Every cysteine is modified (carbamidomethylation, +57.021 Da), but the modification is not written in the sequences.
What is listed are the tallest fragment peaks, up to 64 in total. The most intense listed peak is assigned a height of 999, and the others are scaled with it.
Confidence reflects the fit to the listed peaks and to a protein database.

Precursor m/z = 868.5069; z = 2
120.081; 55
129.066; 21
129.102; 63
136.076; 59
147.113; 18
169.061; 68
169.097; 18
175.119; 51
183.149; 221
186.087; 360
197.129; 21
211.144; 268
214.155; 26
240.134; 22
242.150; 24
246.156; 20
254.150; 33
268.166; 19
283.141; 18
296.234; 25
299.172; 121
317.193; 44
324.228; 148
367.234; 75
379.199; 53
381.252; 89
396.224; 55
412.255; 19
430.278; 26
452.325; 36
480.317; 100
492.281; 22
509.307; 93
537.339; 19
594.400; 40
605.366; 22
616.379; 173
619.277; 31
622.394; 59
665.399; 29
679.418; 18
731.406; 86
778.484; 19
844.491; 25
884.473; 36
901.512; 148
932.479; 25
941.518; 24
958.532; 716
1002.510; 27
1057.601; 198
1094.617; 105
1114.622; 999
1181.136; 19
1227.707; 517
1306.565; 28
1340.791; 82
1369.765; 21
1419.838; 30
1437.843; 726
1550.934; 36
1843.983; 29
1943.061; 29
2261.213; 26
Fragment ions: 175.119 (y1 +R); 246.156 (y2 +A); 317.193 (y3 +A); 430.278 (y4 +I); 616.379 (y6 +SV); 731.406 (y7 +D); 844.491 (y8 +I); 901.512 (y9 +G); 958.532 (y10 +G); 1057.601 (y11 +V); 1114.622 (y12 +G); 1227.707 (y13 +I); 1340.791 (y14 +I); 1437.843 (y15 +P); 1550.934 (y16 +L); 186.087 (b2 +GQ); 299.172 (b3 +L); 396.224 (b4 +P); 509.307 (b5 +I); 622.394 (b6 +I); 679.418 (b7 +G); 778.484 (b8 +V); 169.061 (b2-NH3); 379.199 (b4-NH3); 492.281 (b5-NH3); 605.366 (b6-NH3); 594.400 (a6); 183.149 (int(LP-CO)); 211.144 (int(LP)); 214.155 (int(QL-CO)); 242.150 (int(QL)); 324.228 (int(LPI)); 381.252 (int(PIIG)); 480.317 (int(PIIGV)); 537.339 (int(PIIGVG))
Interpretation: GQLPIIGVGGIDSVIAAR 0.99
Cleavages seen: 15 of 17 | Protein: Dihydroorotate dehydrogenase (quinone) (pyrD, A0ABD0BK42) | Residues: 288-305 | Observed mass: 1734.999 Da

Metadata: The sample originates from Enterobacter cloacae. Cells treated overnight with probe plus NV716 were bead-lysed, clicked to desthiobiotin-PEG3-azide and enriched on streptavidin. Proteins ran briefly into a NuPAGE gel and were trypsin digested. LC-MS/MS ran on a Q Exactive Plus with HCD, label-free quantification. Recorded for this sample: strain: ATCC 23355; material: cell lysate; extract: streptavidin enrichment of click-labelled proteins. Peptides were generated by digestion with trypsin. Instrument = Q Exactive Plus. Fragment m/z values are singly charged equivalents where a charge could be assigned, and as recorded otherwise.